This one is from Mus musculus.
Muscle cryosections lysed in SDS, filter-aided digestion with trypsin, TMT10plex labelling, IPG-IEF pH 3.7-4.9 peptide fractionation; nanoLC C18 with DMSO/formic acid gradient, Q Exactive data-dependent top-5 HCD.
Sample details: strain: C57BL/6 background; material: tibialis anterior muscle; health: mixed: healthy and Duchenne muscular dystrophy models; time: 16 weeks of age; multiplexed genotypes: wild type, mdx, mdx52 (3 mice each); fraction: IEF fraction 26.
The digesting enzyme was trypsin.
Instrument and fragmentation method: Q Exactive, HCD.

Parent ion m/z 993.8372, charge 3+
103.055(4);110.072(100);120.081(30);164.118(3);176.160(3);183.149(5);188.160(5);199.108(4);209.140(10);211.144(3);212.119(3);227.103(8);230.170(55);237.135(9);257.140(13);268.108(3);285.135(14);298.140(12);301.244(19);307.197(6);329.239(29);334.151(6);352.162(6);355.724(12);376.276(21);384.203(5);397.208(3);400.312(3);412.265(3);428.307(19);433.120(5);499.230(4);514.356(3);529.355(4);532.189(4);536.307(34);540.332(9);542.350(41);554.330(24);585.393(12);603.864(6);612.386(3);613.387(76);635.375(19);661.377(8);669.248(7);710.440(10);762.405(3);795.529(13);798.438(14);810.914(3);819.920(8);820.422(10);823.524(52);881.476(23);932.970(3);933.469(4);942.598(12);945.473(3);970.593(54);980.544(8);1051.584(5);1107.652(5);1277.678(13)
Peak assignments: imm H = 110.07; imm F = 120.08; PI-CO internal = 183.15; PE-CO internal = 199.11; HV-CO internal = 209.14; PI internal = 211.14; PE internal = 227.10; intact tag = 230.17; HV internal = 237.14; FH-CO internal = 257.14; FH internal = 285.14; PEA internal = 298.14; a1+ = 301.24; b1+ = 329.24; HVN(deam) internal = 352.16; y1+ = 376.28; FHV internal = 384.20; PEAV internal = 397.21; a2+ = 400.31; b2+ = 428.31; N(deam)SDD internal = 433.12; FHVN(deam) internal = 499.23; a3+ = 514.36; y2+ = 536.31; b3+ = 542.35; b8++ = 554.33; a4+ = 585.39; b9++ = 603.86; b4+ = 613.39; y3+ = 635.38; b10++ = 661.38; b5+ = 710.44; b12++ = 762.41; a6+ = 795.53; y4+ = 798.44; b13-H2O++ = 810.91; b13++ = 819.92; b13++ isotope = 820.42; b6+ = 823.52; y5-CH4SO+ = 881.48; b15++ = 932.97; b15++ isotope = 933.47; a7+ = 942.60; y5+ = 945.47; b7+ = 970.59; y6-CH4SO+ = 980.54; y7-CH4SO+ = 1051.58; b8+ = 1107.65; y9-CH4SO+ = 1277.68
Candidates:
#1 (tmt)-VVNAPIFHVN(deam)SDDPEAVM(ox)YVC(cam)K(tmt) | near certain, 98%
Molecular formula: C127[13C]8H209N29[15N]2O40S2 | Precursor error: -0.9 ppm | Precursor neutral mass: 2978.490 Da